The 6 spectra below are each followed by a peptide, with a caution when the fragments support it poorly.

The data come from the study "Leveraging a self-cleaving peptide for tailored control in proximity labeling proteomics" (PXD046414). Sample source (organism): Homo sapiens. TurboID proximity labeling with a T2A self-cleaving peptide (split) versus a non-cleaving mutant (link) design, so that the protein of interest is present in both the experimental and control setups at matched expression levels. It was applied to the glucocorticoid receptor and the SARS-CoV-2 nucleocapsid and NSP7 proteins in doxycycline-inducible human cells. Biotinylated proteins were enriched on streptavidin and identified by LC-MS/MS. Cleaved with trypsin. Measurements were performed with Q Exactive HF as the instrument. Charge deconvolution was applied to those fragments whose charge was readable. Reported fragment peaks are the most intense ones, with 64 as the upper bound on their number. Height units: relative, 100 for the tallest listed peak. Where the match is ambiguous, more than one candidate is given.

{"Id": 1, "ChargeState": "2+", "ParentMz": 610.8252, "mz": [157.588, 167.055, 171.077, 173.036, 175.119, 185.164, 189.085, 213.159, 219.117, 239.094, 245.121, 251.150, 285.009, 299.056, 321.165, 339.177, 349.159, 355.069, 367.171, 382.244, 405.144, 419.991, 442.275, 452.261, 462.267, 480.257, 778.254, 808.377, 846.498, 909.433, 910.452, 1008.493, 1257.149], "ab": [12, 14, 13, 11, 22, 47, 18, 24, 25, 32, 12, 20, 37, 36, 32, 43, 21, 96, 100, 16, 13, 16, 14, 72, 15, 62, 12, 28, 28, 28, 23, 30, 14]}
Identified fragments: {"y1+ +R": 175.12, "y4+ +STV": 462.27, "y8+": 808.38, "y9+ +T": 909.43, "y10+ +V": 1008.49, "b2+ +VI": 213.16, "a2+": 185.16}
Leading candidate: VIVTGSSDSTVR (prob. 75%)
Measured neutral mass: 1219.636 Da

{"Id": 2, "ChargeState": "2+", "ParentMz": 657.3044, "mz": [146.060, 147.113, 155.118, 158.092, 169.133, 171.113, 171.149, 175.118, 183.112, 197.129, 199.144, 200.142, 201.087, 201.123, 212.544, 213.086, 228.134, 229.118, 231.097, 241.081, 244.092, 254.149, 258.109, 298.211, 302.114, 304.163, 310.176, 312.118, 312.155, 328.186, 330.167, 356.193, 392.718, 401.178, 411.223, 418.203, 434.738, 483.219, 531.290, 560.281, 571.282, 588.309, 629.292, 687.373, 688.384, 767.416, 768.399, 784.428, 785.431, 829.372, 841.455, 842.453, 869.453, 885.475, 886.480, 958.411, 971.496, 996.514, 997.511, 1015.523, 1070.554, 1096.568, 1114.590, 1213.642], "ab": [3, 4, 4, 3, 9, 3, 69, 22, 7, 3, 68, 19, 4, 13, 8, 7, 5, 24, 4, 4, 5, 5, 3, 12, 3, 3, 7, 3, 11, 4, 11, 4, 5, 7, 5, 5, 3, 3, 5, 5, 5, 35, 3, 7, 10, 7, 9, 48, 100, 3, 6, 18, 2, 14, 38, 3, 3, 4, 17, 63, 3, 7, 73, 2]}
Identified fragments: none
Leading candidate: unidentified
Measured neutral mass: 1312.594 Da

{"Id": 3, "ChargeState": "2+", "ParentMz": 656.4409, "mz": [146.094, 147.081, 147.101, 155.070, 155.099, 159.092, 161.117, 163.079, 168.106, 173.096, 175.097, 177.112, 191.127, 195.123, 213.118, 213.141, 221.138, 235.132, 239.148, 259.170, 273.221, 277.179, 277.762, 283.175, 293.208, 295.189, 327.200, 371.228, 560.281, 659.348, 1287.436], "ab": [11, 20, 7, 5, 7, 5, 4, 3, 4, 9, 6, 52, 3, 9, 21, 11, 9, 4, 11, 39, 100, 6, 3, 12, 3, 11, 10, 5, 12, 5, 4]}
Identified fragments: none
Leading candidate: no reliable match
Measured neutral mass: 1310.867 Da

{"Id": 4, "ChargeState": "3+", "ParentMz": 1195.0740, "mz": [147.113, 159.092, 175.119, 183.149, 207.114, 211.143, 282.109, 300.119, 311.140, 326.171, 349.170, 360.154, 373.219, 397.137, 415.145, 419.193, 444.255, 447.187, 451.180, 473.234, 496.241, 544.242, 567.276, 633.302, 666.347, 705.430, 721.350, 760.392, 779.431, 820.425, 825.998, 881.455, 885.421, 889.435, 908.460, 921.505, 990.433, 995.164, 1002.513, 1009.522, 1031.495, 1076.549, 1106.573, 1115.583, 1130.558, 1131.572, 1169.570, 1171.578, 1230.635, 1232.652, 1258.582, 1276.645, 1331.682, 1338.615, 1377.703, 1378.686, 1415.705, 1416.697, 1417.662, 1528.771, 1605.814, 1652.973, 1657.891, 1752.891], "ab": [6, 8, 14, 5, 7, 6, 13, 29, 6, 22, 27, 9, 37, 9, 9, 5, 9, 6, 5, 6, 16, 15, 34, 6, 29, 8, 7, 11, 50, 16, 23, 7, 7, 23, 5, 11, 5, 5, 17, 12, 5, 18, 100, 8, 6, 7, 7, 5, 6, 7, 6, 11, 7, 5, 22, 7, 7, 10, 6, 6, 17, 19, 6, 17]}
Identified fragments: none
Leading candidate: none found
Measured neutral mass: 3582.200 Da

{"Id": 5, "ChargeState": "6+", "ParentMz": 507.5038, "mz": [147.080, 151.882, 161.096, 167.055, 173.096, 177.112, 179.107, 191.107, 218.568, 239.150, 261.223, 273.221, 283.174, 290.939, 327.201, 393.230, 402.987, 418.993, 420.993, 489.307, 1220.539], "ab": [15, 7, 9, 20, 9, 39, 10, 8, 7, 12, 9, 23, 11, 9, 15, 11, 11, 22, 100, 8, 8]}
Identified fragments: none
Leading candidate: unknown
Measured neutral mass: 3038.979 Da

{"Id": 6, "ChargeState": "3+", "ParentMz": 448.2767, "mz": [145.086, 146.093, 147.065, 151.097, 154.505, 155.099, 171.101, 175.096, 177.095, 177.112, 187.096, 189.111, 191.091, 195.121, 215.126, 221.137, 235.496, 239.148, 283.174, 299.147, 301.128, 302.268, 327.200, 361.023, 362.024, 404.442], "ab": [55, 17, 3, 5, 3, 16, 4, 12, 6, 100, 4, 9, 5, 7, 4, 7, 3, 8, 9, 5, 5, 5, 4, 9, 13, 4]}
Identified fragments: none
Leading candidate: none found
Measured neutral mass: 1341.808 Da